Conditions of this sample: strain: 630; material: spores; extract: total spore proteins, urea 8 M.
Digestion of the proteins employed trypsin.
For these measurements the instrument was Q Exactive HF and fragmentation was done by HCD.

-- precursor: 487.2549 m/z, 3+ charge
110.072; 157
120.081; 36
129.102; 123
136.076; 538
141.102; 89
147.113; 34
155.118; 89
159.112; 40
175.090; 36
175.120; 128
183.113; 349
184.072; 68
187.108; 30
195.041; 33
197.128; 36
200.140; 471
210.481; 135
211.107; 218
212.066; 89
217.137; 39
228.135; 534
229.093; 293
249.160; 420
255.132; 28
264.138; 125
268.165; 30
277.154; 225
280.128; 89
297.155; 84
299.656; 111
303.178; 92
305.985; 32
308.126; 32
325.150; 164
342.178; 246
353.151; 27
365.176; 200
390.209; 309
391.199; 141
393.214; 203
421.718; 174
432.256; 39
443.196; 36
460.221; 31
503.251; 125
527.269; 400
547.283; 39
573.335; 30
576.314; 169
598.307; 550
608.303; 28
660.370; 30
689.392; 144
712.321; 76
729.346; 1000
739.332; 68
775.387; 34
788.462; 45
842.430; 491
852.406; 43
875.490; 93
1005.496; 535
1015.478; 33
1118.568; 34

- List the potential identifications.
  LNNIYIMAHSGAR (very high, 99%)

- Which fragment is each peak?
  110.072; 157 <Imm-H>
120.081; 36 <unassigned>
129.102; 123 <unassigned>
136.076; 538 <Imm-Y>
141.102; 89 <unassigned>
147.113; 34 <unassigned>
155.118; 89 <unassigned>
159.112; 40 <unassigned>
175.090; 36 <unassigned>
175.120; 128 <y1>
183.113; 349 <unassigned>
184.072; 68 <unassigned>
187.108; 30 <unassigned>
195.041; 33 <unassigned>
197.128; 36 <unassigned>
200.140; 471 <a2>
210.481; 135 <unassigned>
211.107; 218 <b2-NH3>
212.066; 89 <unassigned>
217.137; 39 <unassigned>
228.135; 534 <b2>
229.093; 293 <int. NN>
249.160; 420 <int. IY-CO>
255.132; 28 <y5-H2O++>
264.138; 125 <y5++>
268.165; 30 <unassigned>
277.154; 225 <int. IY>
280.128; 89 <unassigned>
297.155; 84 <unassigned>
299.656; 111 <y6++>
303.178; 92 <y3>
305.985; 32 <unassigned>
308.126; 32 <unassigned>
325.150; 164 <b3-NH3>
342.178; 246 <b3>
353.151; 27 <unassigned>
365.176; 200 <y7++>
390.209; 309 <y4>
391.199; 141 <int. NIY>
393.214; 203 <unassigned>
421.718; 174 <y8++>
432.256; 39 <unassigned>
443.196; 36 <unassigned>
460.221; 31 <unassigned>
503.251; 125 <y9++>
527.269; 400 <y5>
547.283; 39 <unassigned>
573.335; 30 <unassigned>
576.314; 169 <unassigned>
598.307; 550 <y6>
608.303; 28 <y11-NH3++>
660.370; 30 <unassigned>
689.392; 144 <unassigned>
712.321; 76 <y7-NH3>
729.346; 1000 <y7>
739.332; 68 <unassigned>
775.387; 34 <unassigned>
788.462; 45 <unassigned>
842.430; 491 <y8>
852.406; 43 <unassigned>
875.490; 93 <unassigned>
1005.496; 535 <y9>
1015.478; 33 <unassigned>
1118.568; 34 <y10>

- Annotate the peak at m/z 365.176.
  The peak at m/z 365.176 belongs to y7++, i.e. the last 7 residues (MAHSGAR), charge 2+.

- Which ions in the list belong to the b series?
  b2 and b3.

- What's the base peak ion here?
  Ion y7 is the peak at m/z 729.346: the last 7 residues (MAHSGAR), charge 1+.